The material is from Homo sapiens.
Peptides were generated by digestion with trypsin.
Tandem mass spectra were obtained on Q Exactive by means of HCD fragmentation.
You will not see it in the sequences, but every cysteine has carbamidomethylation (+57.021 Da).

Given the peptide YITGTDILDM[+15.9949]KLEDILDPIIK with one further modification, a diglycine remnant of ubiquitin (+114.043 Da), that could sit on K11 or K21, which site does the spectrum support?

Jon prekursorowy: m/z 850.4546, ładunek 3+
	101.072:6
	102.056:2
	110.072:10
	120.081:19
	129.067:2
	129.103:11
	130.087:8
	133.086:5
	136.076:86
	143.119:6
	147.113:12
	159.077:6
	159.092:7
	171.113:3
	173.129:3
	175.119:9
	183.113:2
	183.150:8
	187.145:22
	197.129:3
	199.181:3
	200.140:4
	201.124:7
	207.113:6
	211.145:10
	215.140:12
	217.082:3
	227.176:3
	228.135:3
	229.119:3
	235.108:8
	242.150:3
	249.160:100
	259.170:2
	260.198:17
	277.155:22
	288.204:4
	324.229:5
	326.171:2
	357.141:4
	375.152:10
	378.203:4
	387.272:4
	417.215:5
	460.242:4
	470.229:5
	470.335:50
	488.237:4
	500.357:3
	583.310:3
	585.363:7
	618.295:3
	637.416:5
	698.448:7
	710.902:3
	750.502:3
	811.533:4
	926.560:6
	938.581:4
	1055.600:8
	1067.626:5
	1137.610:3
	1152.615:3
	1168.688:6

With the modification at K11, the peptide reads YITGTDILDM[+15.9949]K[+114.0429]LEDILDPIIK. Ion evidence (y3^2 at 187.145, y2 at 260.198 and y4 at 470.335) fits K11, not K21.

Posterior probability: 99%
Interpreted peaks:
mz,ion
147.113,y1
260.198,y2
187.145,y3^2
470.335,y4
585.363,y5
698.448,y6
811.533,y7
926.560,y8
1055.600,y9
1168.688,y10
277.155,b2
378.203,b3
129.103,y1-H2O
130.087,y1-NH3
417.215,b4-H2O
249.160,a2
159.077,TG internal
183.150,PI-CO internal
197.129,IT-H2O internal
199.181,IL-CO internal
201.124,DI-CO internal
211.145,PI internal
215.140,IT internal
217.082,TD internal
227.176,IL internal
229.119,DI internal
324.229,PII internal
326.171,LDP internal
375.152,TGTD internal
618.295,LDM[+15.9949]K[+114.0429] internal
102.056,immonium E
136.076,immonium Y